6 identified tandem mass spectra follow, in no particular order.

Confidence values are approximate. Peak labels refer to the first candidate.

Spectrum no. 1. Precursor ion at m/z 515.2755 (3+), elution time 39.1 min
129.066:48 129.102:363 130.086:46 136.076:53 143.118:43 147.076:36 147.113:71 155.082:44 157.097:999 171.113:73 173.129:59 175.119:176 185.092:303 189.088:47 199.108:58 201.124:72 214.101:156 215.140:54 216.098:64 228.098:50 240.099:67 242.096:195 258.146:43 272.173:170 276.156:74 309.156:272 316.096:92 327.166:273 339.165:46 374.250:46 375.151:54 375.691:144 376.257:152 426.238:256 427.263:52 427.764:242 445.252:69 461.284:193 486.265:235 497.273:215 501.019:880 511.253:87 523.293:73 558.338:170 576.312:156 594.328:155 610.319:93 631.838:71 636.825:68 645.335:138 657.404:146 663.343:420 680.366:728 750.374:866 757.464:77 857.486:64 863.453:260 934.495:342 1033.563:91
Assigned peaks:
147.113: y1 +K
374.250: y3 +AR
461.284: y4 +S
576.312: y5 +D
663.343: y6 +S
750.374: y7 +S
375.691: y7++
863.453: y8 +I
934.495: y9 +A
1033.563: y10 +V
631.838: y12++ +TQ
680.366: y13++ +P
486.265: y14+++ +P
185.092: b2 +SP
511.253: b5 +PTQ
610.319: b6 +V
129.102: y1-H2O
130.086: y1-NH3
645.335: y6-H2O
157.097: a2
143.118: internal-VA-CO
171.113: internal-VA
173.129: internal-IS-CO
199.108: internal-PT
201.124: internal-IS
309.156: internal-PTQ-H2O
327.166: internal-PTQ
426.238: internal-PTQV
497.273: internal-PTQVA
594.328: internal-PPTQVA
Top candidate: SPPTQVAISSDSARK (prob. 99%)
Elemental formula: C64H110N20O24 | Mass error: +2.9 ppm | Explained intensity: 67% | Order taken from the database: T4-Q5, A13-R14

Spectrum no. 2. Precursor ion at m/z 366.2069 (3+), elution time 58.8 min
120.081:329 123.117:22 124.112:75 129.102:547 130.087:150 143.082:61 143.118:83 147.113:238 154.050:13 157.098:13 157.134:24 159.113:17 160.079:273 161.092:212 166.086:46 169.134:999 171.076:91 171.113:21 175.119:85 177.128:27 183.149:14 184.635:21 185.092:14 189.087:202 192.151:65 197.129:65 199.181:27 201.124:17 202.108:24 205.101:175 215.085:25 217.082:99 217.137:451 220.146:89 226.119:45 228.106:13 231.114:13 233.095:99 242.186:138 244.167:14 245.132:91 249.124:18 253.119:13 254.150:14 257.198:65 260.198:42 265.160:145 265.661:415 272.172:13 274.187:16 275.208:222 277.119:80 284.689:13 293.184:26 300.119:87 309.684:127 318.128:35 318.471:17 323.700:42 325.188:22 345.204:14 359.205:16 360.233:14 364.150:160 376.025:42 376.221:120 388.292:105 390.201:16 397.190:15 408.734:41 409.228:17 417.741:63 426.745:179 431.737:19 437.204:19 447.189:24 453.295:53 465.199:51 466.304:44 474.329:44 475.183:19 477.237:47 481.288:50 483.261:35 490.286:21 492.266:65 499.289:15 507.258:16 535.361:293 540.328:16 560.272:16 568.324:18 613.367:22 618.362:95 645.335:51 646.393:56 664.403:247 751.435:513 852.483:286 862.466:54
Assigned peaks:
147.113: y1 +K
275.208: y2 +K
388.292: y3 +L
535.361: y4 +F
664.403: y5 +E
751.435: y6 +S
376.221: y6++
852.483: y7 +T
426.745: y7++
492.266: y8++ +M
245.132: b2 +LM
129.102: y1-H2O
130.087: y1-NH3
257.198: y2-H2O
646.393: y5-H2O
323.700: y5-H2O++
417.741: y7-H2O++
483.261: y8-H2O++
217.137: a2
300.119: internal-TSE-H2O
318.128: internal-TSE
364.150: internal-SEF
390.201: internal-EFL
465.199: internal-TSEF
477.237: internal-SEFL
120.081: imm F
Top candidate: LMTSEFLKK (prob. 99%)
Elemental formula: C50H85N11O14S | Mass error: -0.9 ppm | Explained intensity: 48% | Order taken from the database: none

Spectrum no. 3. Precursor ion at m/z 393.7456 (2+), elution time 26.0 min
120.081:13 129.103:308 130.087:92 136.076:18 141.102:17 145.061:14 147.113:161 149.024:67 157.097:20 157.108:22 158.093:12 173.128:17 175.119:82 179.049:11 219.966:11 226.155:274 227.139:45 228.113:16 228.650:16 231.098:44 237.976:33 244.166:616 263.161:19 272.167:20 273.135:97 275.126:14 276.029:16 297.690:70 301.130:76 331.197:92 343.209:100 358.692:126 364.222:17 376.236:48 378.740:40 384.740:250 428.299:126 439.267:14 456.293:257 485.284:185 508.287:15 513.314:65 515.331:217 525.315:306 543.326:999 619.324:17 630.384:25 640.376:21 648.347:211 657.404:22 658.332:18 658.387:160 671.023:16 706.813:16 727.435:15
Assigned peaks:
147.113: y1 +K
244.166: y2 +P
331.197: y3 +S
630.384: y6 +SVL
343.209: b3 +RSV
456.293: b4 +L
228.650: b4++
543.326: b5 +S
272.167: b5++
640.376: b6 +P
129.103: y1-H2O
130.087: y1-NH3
226.155: y2-H2O
227.139: y2-NH3
439.267: b4-NH3
525.315: b5-H2O
263.161: b5-H2O++
428.299: a4
515.331: a5
384.740: precursor-H2O++
Top candidate: RSVLSPK (prob. 95%)
Elemental formula: C34H63N11O10 | Mass error: +0.9 ppm | Explained intensity: 71% | Order taken from the database: S2-V3

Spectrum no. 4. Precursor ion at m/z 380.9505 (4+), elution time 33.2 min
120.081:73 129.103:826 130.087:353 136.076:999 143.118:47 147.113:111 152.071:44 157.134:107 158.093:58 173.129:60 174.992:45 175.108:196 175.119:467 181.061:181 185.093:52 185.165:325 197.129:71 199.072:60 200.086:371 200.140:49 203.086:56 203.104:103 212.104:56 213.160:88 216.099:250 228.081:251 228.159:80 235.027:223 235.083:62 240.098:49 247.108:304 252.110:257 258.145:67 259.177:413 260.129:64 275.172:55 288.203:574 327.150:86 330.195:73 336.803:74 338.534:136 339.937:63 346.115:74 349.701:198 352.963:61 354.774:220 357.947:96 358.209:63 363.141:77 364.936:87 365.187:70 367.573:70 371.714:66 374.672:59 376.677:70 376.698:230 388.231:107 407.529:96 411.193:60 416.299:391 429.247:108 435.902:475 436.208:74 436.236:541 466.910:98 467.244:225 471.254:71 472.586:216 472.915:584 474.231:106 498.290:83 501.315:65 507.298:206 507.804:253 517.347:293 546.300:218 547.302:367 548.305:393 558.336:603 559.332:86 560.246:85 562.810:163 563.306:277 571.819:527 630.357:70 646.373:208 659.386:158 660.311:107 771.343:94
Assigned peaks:
175.119: y1 +R
288.203: y2 +I
416.299: y3 +K
517.347: y4 +T
259.177: y4++
429.247: y7++ +PNE
507.298: y8++ +R
338.534: y8+++
571.819: y9++ +E
435.902: y10+++ +Y
216.099: b2 +SQ
158.093: y1-NH3
200.140: y3-NH3++
371.714: y6-H2O++
498.290: y8-H2O++
562.810: y9-H2O++
563.306: y9-NH3++
199.072: b2-NH3
376.698: precursor-NH3++++
136.076: imm Y
436.236: y10+++ isotope
507.804: y8++ isotope
Top candidate: SQYERPNETKIR (prob. 99%)
Elemental formula: C64H105N21O22 | Mass error: -0.9 ppm | Explained intensity: 40% | Order taken from the database: S1-Q2, P6-E8

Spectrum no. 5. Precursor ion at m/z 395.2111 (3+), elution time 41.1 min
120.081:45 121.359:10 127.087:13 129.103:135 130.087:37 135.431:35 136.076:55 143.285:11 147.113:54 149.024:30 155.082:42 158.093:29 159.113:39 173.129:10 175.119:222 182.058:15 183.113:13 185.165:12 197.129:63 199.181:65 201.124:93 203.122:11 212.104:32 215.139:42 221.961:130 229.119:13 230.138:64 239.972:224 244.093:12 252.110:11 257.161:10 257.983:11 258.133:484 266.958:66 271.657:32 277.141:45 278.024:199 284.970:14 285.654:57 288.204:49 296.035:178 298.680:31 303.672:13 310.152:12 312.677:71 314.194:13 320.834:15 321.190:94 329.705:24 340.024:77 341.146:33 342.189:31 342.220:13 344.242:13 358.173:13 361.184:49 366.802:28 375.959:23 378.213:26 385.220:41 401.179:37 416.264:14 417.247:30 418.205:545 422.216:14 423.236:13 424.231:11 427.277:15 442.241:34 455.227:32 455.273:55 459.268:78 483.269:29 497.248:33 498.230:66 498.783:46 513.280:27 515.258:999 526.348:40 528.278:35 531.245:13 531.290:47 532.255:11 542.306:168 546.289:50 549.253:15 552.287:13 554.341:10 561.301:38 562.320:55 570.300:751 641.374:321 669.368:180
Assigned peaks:
175.119: y1 +R
361.184: y3 +GE
418.205: y4 +G
515.258: y5 +P
258.133: y5++
229.119: b2 +DL
385.220: b3 +R
442.241: b4 +G
570.300: b5 +Q
285.654: b5++
669.368: b6 +V
158.093: y1-NH3
401.179: y4-NH3
497.248: y5-H2O
498.230: y5-NH3
424.231: b4-H2O
552.287: b5-H2O
277.141: b5-NH3++
201.124: a2
542.306: a5
641.374: a6
127.087: internal-PG-CO
155.082: internal-PG
197.129: internal-VP
212.104: internal-PGG
244.093: internal-GGE
341.146: internal-PGGE
342.189: internal-RGQ
455.273: internal-LRGQ
Top candidate: DLRGQVPGGER (prob. 99%)
Elemental formula: C48H82N18O17 | Mass error: +0.8 ppm | Explained intensity: 62% | Order taken from the database: D1-L2, G9-E10

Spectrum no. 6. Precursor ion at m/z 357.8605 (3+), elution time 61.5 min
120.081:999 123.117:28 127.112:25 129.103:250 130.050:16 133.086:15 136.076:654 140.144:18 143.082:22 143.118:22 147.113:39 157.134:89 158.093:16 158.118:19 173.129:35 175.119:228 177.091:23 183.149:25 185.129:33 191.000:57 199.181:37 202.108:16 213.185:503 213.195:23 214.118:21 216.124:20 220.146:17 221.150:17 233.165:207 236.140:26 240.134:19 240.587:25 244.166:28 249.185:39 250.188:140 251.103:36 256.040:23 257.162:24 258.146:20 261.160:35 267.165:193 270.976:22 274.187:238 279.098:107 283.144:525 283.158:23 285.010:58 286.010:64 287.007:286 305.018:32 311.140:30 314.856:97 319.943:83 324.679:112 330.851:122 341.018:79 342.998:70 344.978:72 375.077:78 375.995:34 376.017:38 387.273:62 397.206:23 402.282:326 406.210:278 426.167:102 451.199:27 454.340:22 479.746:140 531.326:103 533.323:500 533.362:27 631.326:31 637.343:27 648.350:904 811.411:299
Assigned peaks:
175.119: y1 +R
274.187: y2 +V
402.282: y3 +K
533.323: y4 +M
267.165: y4++
648.350: y5 +D
324.679: y5++
811.411: y6 +Y
406.210: y6++
479.746: y7++ +F
261.160: b2 +IF
158.093: y1-NH3
257.162: y2-NH3
631.326: y5-NH3
397.206: y6-H2O++
233.165: a2
251.103: internal-YD-CO
279.098: internal-YD
283.144: internal-FY-CO
311.140: internal-FY
426.167: internal-FYD
120.081: imm F
136.076: imm Y
Top candidate: IFYDMKVR (prob. 99%)
Elemental formula: C50H78N12O12S | Mass error: +1.3 ppm | Explained intensity: 66% | Order taken from the database: none

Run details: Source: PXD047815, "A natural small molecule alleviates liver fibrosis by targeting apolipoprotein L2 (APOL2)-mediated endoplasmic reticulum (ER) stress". Organism(s): Homo sapiens. The study examines the role of APOL2 in liver fibrosis and how a natural small molecule acting on APOL2-mediated ER stress relieves fibrosis. Immunoprecipitation-mass spectrometry with an anti-APOL2 antibody, against an IgG control, was used to find APOL2 interaction partners in TGF-β1-stimulated LX-2 hepatic stellate cells. Experimental condition: strain: LX-2; material: cell lysate; treatment: TGF-β1. Enzymatic digestion was performed using trypsin. Precursors were fragmented using HCD; instrument: Q Exactive.